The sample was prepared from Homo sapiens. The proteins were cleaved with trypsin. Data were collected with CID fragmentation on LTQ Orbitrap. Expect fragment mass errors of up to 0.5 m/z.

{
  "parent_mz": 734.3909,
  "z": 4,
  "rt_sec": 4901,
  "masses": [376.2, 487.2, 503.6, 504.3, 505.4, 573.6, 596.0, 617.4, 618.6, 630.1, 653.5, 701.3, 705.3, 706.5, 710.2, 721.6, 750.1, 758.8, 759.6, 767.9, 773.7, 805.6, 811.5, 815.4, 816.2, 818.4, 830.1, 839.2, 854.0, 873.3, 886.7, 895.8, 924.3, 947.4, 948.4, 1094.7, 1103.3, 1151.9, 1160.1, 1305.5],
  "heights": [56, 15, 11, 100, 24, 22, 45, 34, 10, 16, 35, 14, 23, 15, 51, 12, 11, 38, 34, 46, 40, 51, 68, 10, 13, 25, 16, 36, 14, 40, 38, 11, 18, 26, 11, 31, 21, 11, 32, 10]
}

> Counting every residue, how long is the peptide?
It has 23 residues.

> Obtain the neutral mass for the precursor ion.
2933.534 Da, which is the difference m/z − 1.00728 multiplied by 4.

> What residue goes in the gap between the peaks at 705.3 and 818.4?
They sit 113.1 apart, and that matches leucine or isoleucine (L/I) (residue mass 113.1).

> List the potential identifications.
(+229.16)-QEAFLENEDLGNSLGSAEALLQK(+229.16)
Probability: 0.99

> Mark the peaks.
m/z 376.2: y1
m/z 504.3: y2
m/z 617.4: y3
m/z 573.6: y9++
m/z 630.1: y10++
m/z 758.8: y13++
m/z 815.4: y14++
m/z 873.3: y15++
m/z 487.2: b2
m/z 705.3: b4
m/z 818.4: b5
m/z 947.4: b6
m/z 1305.5: b9
m/z 839.2: b13++
m/z 895.8: b14++
m/z 924.3: b15++
m/z 1103.3: b19++
m/z 750.1: y13-H2O++
m/z 830.1: b13-H2O++
m/z 505.4: y2 iso1
m/z 948.4: b6 iso1

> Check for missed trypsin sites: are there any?
It has none.

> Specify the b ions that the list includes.
b2, b4, b5, b6, b9, b13, b14, b15 and b19.

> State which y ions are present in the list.
y1, y2, y3, y9, y10, y13, y14 and y15.